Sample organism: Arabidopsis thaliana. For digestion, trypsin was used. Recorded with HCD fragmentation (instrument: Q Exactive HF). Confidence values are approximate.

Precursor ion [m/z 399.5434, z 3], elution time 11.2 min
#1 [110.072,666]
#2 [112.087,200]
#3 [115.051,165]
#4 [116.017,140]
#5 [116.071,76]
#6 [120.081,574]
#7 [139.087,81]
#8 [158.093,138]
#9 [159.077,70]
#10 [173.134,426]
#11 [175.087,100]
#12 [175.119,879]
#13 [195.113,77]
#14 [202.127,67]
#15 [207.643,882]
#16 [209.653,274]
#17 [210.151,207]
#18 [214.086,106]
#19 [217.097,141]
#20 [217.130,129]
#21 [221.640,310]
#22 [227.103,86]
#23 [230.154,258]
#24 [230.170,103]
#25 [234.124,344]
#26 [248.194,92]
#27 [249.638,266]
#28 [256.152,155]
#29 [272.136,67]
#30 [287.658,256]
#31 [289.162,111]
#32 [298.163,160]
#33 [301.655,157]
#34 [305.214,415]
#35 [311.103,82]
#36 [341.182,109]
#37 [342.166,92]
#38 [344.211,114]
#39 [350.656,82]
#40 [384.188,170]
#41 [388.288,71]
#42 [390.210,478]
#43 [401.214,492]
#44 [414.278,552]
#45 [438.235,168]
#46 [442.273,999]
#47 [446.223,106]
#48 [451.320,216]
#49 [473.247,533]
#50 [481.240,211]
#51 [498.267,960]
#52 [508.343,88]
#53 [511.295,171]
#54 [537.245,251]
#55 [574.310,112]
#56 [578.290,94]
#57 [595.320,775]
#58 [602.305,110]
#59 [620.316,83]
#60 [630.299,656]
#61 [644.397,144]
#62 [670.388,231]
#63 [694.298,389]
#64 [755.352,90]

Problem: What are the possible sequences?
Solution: [+304.2071]-HC[+57.0215]PPPER
Confidence in the match: firm

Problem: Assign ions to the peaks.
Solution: y1 +R at 175.119, y3 +PE at 401.214, y4 +P at 498.267, y4 2+ at 249.638, y5 +P at 595.320, y5 2+ at 298.163, y6 +C[+57.0215] at 755.352, b1 +[+304.2071]-H at 442.273, b1 2+ at 221.640, b2 +C[+57.0215] at 602.305, b2 2+ at 301.655, y1-NH3 at 158.093, y3-NH3 at 384.188, y4-NH3 at 481.240, y5-NH3 at 578.290, y5-H2O 2+ at 289.162, a1 at 414.278, a2 at 574.310, int PP at 195.113, int PE at 227.103, immonium H at 110.072, immonium R-NH3 at 112.087, tag ion at 305.214

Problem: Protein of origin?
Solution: Probable methyltransferase PMT1 (At3g23300, Q8H118), residues 116 to 122; number of other genes with the same peptide: 3.